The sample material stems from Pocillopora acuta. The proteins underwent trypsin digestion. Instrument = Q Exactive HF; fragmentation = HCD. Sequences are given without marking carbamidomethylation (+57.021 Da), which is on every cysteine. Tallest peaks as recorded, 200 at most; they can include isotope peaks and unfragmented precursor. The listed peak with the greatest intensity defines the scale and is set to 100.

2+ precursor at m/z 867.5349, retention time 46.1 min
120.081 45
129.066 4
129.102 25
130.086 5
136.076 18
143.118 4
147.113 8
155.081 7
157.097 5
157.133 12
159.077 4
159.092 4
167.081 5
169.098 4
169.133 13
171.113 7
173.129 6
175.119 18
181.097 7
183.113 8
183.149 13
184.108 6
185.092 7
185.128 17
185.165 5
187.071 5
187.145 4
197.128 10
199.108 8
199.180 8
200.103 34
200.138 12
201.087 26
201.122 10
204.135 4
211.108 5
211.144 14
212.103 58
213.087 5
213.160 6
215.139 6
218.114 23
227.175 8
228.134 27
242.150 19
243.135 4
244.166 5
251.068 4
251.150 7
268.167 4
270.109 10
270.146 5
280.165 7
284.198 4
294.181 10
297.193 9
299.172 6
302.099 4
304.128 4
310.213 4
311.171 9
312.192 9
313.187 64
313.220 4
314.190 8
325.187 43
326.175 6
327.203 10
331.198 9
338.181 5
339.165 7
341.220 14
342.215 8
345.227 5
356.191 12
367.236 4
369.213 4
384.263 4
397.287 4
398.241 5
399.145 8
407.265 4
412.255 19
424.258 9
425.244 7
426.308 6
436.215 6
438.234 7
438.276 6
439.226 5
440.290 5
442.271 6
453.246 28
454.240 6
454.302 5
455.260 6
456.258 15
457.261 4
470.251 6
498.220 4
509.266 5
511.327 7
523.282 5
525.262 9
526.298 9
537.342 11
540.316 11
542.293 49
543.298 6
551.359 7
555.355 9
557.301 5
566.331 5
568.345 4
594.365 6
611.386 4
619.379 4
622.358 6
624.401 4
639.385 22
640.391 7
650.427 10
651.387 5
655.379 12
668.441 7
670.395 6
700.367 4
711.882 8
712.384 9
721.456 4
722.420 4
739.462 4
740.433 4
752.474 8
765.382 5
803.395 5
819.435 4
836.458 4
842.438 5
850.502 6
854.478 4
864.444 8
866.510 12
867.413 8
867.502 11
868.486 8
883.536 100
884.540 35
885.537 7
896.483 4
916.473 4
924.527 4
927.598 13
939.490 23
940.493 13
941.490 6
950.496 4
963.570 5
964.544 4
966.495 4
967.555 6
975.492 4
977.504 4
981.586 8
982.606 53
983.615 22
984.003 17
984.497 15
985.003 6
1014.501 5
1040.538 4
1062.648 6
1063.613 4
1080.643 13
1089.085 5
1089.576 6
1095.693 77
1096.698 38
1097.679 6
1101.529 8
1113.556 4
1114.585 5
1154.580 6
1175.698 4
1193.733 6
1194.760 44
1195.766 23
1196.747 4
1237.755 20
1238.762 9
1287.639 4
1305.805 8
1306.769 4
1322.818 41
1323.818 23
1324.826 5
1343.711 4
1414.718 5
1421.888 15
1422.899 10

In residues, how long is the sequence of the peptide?
16 residues in total.

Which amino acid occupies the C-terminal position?
R, arginine.

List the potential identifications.
AIQVQVIVPINITGIR
Assignment confidence: 0.99

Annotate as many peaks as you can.
883.536 is y8; 1095.693 is y10; 313.187 is b3; 982.606 is y9; 1194.760 is y11; 325.187 is int(PIN); 1322.818 is y12; 1096.698 is y10 iso1; 884.540 is y8 iso1; 1323.818 is y12 iso1; 1195.766 is y11 iso1; 983.615 is y9 iso1; 639.385 is b6; 412.255 is b4; 175.119 is y1; 185.128 is b2; 1421.888 is y13; 341.220 is int(IQV); 157.133 is a2; 356.191 is int(QVQ); 540.316 is b5; 327.203 is int(VQV); 1422.899 is y13 iso1; 424.258 is int(VPIN); 752.474 is b7; 1305.805 is y12-NH3; 314.190 is b3 iso1; 640.391 is b6 iso1; 885.537 is y8 iso2; 622.358 is b6-NH3; 455.260 is int(QVQV); 442.271 is y8++; 523.282 is b5-NH3; 440.290 is int(VQVI); 345.227 is y3; 1324.826 is y12 iso2; 310.213 is int(IVP); 611.386 is a6; 384.263 is a4
Apparently also in the isolation window: LLAGVTIAQGGVLPNIQA, 2+, precursor 868.01. Ions: 218.114 is y2; 227.175 is b2; 331.198 is y3; 454.302 is b5; 542.293 is y5; 555.355 is b6; 655.379 is y6; 868.486 is y9; 1080.643 is b12; 1193.733 is b13